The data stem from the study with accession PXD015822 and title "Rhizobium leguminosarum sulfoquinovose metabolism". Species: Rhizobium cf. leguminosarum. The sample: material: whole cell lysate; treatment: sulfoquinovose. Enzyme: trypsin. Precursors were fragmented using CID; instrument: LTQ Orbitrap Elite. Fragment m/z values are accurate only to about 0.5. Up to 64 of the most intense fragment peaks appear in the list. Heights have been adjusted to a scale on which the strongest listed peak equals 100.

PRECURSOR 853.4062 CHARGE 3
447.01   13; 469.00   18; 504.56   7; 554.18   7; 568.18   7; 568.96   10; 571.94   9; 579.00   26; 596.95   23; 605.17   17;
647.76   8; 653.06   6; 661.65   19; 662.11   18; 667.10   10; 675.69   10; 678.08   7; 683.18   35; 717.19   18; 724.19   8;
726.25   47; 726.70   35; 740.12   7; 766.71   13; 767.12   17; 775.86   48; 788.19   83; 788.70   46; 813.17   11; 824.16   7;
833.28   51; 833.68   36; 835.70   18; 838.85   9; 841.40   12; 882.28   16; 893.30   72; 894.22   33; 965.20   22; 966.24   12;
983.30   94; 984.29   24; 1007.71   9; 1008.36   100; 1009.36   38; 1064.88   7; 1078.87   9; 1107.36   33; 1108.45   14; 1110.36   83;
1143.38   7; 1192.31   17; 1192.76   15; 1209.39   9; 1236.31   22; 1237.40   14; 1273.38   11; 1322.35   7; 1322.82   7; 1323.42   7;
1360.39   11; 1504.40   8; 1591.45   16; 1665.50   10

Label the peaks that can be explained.
667.10	y5+
893.30	y7+ +PE
447.01	y7++
1008.36	y8+ +D
504.56	y8++
1107.36	y9+ +V
554.18	y9++
1236.31	y10+ +E
675.69	y11++ +I
740.12	y12++ +E
788.19	y13++ +P
838.85	y14++ +T
882.28	b8+
983.30	b9+ +T
1209.39	b11+ +PE
605.17	b11++
661.65	b12++ +I
726.25	b13++ +E
775.86	b14++ +V
1665.50	b15+ +D
833.28	b15++
1143.38	b20++
1192.76	b21++ +V
717.19	b13-H2O++
766.71	b14-H2O++
1078.87	y18++ or b19++
894.22	y7+ M+1
984.29	b9+ M+1
1009.36	y8+ M+1
1108.45	y9+ M+1
1237.40	y10+ M+1

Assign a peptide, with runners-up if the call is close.
- ASMIHNDLTPEIEVDPETYEVR (0.99)

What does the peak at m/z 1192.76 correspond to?
mz=1192.76; ion=b21++; description=the first 21 residues (ASMIHNDLTPEIEVDPETYEV), charge 2+

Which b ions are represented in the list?
b8, b9, b11, b12, b13, b14, b15, b20 and b21.